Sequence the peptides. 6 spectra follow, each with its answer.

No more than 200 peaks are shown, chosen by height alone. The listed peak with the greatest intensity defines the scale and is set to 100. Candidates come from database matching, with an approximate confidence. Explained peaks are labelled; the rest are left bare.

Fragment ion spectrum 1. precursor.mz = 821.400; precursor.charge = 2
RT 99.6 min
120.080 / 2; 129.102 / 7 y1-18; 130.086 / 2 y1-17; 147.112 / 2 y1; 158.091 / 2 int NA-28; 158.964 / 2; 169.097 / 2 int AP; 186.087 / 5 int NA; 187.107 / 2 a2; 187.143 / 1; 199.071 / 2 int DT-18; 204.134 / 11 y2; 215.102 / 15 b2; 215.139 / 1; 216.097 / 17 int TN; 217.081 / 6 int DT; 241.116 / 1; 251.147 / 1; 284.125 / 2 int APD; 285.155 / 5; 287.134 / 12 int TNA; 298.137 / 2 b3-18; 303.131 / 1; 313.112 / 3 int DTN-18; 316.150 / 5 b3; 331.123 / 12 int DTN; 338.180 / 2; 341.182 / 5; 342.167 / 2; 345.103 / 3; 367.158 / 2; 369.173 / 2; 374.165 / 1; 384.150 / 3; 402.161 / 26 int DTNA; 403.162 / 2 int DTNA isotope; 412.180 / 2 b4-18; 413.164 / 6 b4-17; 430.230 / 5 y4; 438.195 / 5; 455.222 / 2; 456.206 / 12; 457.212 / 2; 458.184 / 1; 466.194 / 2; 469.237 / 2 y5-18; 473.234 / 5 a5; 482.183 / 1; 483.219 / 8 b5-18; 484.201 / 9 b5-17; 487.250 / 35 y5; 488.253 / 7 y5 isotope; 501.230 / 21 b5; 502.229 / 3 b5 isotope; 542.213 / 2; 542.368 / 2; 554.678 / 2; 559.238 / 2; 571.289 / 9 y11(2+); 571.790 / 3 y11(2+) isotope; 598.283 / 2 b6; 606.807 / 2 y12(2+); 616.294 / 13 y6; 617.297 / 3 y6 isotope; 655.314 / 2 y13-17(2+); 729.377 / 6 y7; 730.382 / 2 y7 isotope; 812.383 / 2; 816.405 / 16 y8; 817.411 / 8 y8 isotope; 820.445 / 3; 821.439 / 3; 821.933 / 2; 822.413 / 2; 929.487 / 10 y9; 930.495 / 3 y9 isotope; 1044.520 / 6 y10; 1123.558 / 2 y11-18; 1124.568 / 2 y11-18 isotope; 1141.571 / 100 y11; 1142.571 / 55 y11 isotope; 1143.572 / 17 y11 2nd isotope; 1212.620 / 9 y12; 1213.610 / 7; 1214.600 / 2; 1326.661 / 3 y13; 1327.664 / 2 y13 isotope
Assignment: VDTNAPDLSLEGPEGK [0.99]
Formula: C69H112N18O28
Monoisotopic mass: 1640.7893 Da
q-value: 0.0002

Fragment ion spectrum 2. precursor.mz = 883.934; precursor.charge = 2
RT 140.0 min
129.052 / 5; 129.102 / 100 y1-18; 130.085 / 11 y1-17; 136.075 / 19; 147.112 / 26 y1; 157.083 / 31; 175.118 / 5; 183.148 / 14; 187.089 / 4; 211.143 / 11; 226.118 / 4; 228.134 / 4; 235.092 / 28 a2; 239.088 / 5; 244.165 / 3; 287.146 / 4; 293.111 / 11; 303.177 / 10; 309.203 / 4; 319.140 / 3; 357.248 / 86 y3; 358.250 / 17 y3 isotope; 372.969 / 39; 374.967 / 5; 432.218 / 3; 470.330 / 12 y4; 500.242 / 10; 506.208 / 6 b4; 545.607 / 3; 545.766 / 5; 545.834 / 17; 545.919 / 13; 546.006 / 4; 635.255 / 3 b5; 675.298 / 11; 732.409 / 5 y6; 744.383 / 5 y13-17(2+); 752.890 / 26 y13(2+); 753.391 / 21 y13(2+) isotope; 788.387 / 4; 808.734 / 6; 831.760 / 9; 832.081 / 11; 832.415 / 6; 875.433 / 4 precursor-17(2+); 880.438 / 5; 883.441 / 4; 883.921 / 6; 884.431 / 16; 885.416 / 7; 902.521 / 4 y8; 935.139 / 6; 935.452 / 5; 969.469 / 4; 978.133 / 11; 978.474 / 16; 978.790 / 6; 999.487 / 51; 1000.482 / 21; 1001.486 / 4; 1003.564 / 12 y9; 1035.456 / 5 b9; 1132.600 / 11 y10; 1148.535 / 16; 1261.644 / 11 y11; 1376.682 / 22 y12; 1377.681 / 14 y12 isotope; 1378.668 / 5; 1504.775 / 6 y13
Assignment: C[+45.9877]IKDEETGLC[+45.9877]LLPLK [0.90]

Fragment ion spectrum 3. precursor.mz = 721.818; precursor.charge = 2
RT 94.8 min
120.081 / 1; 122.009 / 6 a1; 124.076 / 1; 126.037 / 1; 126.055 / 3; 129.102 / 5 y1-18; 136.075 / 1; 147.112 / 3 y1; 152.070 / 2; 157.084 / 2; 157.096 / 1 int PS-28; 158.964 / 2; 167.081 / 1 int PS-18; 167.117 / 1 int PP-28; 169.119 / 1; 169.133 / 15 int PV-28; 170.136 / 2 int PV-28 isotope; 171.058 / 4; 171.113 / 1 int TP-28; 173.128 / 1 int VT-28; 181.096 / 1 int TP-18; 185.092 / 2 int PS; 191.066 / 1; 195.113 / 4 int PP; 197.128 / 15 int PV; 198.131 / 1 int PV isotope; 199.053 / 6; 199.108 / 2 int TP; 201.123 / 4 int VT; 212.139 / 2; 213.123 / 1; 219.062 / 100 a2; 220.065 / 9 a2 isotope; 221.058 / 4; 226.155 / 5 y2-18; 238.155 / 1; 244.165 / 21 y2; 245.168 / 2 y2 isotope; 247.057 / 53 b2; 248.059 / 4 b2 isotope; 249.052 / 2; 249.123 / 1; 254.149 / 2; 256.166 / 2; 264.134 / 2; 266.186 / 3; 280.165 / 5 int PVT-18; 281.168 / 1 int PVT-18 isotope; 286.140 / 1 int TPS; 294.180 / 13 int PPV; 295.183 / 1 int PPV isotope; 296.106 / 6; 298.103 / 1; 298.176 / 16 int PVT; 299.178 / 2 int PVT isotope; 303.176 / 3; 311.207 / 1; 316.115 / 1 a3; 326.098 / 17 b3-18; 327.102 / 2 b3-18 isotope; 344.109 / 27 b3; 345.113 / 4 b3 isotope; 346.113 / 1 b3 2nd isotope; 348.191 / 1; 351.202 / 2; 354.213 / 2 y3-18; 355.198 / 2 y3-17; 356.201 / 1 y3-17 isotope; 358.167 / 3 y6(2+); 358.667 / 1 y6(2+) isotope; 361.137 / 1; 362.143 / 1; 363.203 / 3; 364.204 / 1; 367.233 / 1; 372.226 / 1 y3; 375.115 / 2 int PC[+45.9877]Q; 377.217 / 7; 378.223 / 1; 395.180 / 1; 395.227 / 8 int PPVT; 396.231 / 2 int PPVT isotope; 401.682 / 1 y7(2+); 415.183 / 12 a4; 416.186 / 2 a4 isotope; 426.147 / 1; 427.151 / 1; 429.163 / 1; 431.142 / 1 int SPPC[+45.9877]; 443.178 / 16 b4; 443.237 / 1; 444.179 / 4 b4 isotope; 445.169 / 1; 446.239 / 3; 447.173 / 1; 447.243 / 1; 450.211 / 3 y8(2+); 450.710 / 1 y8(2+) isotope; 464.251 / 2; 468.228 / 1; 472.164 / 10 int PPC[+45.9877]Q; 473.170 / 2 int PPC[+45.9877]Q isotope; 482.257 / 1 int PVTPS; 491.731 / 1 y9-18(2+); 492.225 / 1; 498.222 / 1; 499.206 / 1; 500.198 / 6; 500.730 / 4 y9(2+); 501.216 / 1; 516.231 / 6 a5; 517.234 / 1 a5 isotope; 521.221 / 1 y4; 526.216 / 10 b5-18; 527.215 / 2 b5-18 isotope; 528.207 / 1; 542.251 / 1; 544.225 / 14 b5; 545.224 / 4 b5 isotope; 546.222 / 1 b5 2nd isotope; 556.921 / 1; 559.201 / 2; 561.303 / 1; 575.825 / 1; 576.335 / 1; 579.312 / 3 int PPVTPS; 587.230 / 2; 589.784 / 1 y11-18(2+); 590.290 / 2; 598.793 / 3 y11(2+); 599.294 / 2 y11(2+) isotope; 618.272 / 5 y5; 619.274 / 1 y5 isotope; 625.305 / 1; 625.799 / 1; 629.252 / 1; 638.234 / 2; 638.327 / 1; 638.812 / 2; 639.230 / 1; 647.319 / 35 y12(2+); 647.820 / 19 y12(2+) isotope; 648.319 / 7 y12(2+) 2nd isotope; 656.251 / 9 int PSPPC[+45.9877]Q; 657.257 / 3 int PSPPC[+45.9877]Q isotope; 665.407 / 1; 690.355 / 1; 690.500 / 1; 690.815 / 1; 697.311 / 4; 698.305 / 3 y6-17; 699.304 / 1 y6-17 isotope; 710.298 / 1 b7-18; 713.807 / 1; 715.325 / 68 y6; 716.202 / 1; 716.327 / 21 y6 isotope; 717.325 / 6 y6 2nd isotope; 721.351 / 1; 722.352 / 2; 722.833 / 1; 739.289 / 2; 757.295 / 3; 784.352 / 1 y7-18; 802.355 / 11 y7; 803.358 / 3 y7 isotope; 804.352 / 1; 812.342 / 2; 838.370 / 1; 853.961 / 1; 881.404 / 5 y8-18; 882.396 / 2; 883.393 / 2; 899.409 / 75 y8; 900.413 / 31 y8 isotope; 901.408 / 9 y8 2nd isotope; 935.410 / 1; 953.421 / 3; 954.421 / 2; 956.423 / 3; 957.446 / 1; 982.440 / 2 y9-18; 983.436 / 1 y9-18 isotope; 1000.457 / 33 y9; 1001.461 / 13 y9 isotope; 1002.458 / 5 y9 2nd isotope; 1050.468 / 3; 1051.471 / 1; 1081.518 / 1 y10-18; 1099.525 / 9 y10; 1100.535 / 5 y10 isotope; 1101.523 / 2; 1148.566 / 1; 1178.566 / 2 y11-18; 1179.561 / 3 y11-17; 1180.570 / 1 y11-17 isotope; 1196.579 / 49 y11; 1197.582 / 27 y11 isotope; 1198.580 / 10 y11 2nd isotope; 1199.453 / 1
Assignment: C[+45.9877]PPVTPSPPC[+45.9877]QPK [0.90]

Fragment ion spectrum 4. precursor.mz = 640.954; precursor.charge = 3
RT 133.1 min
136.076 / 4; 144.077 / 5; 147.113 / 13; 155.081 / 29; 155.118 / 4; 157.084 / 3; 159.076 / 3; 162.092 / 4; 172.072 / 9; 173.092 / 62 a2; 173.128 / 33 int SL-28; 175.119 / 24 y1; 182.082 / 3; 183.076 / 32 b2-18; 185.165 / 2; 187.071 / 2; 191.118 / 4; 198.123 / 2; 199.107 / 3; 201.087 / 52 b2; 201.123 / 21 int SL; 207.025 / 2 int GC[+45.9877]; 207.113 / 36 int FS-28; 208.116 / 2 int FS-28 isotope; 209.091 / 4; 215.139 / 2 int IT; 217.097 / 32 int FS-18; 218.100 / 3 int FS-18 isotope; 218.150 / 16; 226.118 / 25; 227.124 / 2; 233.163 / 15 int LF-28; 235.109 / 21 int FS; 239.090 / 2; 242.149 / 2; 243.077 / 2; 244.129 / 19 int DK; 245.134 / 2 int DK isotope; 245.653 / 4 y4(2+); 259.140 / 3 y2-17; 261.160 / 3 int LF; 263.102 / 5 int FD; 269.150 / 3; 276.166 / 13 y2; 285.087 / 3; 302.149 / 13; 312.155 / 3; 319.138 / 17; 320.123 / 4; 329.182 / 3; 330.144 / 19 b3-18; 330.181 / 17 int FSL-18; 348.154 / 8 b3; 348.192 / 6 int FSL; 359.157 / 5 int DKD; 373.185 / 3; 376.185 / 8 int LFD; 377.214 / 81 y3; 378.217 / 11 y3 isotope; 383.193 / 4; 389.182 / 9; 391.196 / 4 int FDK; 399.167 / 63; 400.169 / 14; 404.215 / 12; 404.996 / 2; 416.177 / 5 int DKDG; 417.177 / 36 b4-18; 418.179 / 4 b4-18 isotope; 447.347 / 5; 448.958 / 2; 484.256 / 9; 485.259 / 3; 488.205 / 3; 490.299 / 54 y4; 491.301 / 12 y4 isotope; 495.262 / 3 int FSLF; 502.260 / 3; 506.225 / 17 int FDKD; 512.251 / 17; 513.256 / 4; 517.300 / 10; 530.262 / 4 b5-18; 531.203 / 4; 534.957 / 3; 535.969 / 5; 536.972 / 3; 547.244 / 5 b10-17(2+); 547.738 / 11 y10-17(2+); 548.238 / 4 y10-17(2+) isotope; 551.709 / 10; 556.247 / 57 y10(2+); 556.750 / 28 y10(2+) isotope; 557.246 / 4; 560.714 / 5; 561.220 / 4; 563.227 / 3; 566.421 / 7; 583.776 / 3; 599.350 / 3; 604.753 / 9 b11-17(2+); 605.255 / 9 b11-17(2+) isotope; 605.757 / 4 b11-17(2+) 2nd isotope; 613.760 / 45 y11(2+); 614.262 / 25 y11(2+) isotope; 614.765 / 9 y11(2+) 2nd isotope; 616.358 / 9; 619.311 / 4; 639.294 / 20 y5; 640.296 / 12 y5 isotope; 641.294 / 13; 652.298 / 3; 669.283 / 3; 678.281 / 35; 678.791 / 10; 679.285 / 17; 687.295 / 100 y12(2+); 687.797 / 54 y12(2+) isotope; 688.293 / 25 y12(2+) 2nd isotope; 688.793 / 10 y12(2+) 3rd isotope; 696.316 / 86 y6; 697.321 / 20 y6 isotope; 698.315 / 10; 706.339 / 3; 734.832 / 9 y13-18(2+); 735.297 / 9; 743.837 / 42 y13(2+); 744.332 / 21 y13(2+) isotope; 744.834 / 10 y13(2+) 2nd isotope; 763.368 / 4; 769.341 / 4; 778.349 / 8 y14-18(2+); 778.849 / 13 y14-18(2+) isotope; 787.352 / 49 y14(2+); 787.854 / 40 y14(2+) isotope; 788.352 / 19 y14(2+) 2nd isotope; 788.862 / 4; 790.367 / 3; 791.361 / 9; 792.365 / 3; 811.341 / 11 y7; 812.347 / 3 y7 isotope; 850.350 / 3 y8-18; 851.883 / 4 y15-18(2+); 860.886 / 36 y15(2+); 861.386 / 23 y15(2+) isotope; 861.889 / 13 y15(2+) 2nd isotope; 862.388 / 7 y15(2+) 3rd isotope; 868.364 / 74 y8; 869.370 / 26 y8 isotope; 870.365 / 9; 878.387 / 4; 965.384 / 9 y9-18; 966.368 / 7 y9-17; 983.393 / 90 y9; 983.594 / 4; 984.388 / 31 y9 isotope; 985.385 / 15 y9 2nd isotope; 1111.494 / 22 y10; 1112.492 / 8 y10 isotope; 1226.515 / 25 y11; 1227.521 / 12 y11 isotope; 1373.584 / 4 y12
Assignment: EAFSLFDKDGDGC[+45.9877]ITTR [0.90]

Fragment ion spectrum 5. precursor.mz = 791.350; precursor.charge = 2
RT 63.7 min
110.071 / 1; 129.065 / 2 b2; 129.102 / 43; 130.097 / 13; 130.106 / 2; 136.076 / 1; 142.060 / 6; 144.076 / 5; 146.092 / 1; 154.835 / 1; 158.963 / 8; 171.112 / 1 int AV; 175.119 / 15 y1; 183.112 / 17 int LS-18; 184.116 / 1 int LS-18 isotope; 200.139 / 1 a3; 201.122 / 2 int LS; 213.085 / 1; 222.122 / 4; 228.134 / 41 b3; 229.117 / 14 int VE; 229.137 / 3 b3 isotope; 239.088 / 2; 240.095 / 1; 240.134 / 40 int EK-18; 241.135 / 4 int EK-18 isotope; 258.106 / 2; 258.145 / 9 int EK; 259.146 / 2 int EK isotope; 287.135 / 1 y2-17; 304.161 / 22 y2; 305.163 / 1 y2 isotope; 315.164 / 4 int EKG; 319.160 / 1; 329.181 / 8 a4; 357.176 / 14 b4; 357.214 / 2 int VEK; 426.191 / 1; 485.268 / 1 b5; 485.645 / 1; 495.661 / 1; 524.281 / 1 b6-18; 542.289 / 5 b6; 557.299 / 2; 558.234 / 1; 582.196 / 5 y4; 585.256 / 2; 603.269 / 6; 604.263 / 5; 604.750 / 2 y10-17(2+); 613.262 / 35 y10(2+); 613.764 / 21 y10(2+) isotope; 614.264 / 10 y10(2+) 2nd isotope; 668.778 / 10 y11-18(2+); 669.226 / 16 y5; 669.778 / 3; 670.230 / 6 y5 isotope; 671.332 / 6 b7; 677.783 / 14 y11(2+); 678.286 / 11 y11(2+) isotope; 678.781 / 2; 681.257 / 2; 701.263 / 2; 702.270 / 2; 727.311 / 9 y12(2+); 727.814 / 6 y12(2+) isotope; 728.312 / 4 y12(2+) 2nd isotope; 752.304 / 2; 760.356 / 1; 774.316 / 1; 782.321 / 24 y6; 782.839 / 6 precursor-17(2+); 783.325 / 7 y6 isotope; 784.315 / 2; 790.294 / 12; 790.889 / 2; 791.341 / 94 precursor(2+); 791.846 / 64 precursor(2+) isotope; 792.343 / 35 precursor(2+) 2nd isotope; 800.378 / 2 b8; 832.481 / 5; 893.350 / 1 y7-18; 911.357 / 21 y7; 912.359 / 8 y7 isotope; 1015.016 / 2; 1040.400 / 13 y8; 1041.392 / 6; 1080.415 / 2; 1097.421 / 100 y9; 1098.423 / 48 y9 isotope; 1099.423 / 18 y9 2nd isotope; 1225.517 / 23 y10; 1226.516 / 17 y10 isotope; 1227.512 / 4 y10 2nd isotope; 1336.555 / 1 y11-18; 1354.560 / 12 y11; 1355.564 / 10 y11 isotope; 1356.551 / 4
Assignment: GAVEKGEELSC[+45.9877]EER [0.90]

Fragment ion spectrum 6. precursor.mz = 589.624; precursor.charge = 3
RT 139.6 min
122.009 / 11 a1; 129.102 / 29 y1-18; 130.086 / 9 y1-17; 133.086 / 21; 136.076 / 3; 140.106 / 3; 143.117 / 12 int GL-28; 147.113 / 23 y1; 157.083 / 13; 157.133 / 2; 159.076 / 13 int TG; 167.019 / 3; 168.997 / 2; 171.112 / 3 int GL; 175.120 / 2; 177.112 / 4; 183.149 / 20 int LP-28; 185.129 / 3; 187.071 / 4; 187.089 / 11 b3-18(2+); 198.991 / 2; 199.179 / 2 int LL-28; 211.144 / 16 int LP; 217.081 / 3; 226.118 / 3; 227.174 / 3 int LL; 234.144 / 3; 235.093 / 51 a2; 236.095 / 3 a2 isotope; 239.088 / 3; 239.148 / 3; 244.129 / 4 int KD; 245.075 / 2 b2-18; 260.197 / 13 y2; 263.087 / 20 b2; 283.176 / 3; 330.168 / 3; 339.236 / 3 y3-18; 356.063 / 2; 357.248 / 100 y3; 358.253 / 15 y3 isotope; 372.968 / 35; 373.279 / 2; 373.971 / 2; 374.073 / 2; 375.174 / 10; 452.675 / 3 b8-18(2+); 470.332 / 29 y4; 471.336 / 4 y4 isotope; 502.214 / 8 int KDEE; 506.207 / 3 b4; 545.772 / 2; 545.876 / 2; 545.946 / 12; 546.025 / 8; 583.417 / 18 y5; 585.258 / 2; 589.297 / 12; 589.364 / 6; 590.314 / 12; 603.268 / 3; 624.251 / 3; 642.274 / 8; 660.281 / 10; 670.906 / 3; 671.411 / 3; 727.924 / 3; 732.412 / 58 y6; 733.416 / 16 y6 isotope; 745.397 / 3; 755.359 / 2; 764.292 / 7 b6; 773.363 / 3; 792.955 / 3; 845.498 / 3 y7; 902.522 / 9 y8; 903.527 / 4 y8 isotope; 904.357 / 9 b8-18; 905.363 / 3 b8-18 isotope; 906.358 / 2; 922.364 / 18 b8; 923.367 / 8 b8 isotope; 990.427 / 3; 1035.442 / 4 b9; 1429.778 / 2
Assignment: C[+45.9877]IKDEETGLC[+45.9877]LLPLK [0.90]

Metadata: The protein sample was treated with trypsin for digestion. Fragment spectra were generated by HCD and measured on Q Exactive.